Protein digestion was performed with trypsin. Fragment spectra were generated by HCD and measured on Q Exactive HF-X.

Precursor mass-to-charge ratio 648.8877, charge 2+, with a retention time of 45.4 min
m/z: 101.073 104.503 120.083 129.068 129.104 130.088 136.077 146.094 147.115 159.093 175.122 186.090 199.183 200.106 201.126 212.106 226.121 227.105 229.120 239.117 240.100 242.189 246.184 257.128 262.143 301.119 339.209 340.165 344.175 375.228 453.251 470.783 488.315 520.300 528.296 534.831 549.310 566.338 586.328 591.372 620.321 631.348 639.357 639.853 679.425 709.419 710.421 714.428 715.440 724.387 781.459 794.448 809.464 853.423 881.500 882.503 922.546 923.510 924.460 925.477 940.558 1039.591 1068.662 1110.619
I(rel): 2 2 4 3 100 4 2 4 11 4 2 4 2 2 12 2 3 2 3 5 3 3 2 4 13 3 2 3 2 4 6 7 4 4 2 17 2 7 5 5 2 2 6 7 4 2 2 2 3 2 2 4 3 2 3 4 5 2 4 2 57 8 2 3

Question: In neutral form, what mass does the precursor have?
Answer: The neutral mass is 1295.761 Da, from (m/z − 1.00728) × 2.

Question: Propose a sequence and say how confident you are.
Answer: DLKPQNILIDK - very high

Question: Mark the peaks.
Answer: 129.104: y1-18, 940.558: y8, 534.831: y9(2+), 262.143: y2, 201.126: a2, 147.115: y1, 470.783: y8(2+), 566.338: internal PQNIL, 453.251: internal PQNI, 922.546: b8, 591.372: y10(2+), 679.425: internal PQNILI, 375.228: y3, 130.088: y1-17, 488.315: y4, 340.165: internal PQN, 715.440: y6, 229.120: b2, 809.464: b7, 339.209: b3-18, 101.073: imm. Q, 1068.662: y9

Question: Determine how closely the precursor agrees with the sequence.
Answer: The calculated m/z comes out at 648.8797, for an error of +12.3 ppm.

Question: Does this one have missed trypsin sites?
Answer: No.